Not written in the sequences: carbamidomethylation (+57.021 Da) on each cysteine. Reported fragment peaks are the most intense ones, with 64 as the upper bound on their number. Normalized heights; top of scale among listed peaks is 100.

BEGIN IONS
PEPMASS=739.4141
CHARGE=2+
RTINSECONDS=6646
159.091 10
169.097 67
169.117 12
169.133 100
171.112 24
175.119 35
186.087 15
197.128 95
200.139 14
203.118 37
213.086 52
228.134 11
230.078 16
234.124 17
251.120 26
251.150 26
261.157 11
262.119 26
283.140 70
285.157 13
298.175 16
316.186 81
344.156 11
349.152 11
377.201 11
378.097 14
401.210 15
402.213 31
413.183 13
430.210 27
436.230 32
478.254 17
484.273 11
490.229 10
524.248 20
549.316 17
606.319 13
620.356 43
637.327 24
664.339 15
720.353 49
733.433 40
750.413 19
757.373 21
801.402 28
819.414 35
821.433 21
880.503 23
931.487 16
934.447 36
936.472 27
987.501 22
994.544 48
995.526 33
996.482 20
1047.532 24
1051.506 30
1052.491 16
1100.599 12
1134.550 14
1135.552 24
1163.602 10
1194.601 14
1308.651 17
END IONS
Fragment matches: 316.19 (y3 +PVT), 484.27 (y5 +PA), 251.15 (b2 +LH), 436.23 (b4 +NA), 549.32 (b5 +L), 620.36 (b6 +A), 733.43 (b7 +L), 880.50 (b8 +F), 994.54 (b9 +N), 298.18 (y3-H2O)
Rank 1: LHNALALFNPAPVT (prob. 99%)
Modified residues: none | Elemental formula: C69H108N18O18 | Monoisotopic mass: 1476.8089 Da | Precursor error: +3.2 ppm | Species: Cupriavidus metallidurans | Measured neutral mass: 1476.814 Da | Stretches of unproven order: L1-H2, N3-A4, P10-A11, P12-T14

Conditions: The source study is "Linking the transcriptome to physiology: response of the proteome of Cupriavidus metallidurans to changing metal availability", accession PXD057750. Species sampled: Cupriavidus metallidurans CH34. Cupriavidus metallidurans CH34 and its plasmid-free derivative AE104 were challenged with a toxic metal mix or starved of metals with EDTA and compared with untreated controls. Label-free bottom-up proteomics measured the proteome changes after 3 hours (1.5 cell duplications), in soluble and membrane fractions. Sample conditions: medium: Tris-buffered mineral salt medium with sodium gluconate. The protein sample was treated with trypsin for digestion. Peptides were fragmented with HCD and the spectra were recorded on Orbitrap Exploris 480.